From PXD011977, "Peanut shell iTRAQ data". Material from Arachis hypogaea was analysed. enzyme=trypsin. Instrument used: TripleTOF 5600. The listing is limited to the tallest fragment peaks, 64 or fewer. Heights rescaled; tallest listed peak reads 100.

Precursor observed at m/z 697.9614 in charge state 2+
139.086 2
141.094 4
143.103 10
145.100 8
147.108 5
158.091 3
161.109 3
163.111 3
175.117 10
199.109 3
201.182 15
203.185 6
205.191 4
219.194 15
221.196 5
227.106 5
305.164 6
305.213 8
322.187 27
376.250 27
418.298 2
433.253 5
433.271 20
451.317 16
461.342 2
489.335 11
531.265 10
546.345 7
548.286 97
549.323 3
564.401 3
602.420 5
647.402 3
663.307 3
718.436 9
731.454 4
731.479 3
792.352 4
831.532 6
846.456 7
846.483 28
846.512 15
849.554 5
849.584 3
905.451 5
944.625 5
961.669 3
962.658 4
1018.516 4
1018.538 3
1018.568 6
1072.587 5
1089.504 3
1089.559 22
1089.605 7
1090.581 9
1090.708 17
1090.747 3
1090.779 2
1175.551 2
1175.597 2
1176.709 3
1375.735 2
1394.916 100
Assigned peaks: y1 (451.317), y2 (564.401), y5 (849.584), y6 (962.658), b1 (433.271), b2 (546.345), b3 (647.402), b4 (718.436), b5 (831.532), b6 (944.625), precursor (1394.916), cleaved tag (305.213)
Suggested sequence: (+304.21)-QITALLK(+304.21)
Reliability: 0.85
Modifications: an iTRAQ 8-plex tag on the N-terminus and an iTRAQ 8-plex tag on K7
Elemental formula: C50[13C]14H115N15[15N]2O16
Calculated monoisotopic mass: 1393.9118 Da
Precursor neutral mass: 1393.908 Da
Order not shown by the fragments: none
Apparently also in the isolation window: (+304.21)-ALLEDPEFR [z=2] - y1 (175.117), y2 (322.187), b2 (489.335), y4 (548.286), b3 (602.420), y5 (663.307), b4 (731.454), y6 (792.352), b5 (846.483), y8 (1018.516), b7 (1072.587)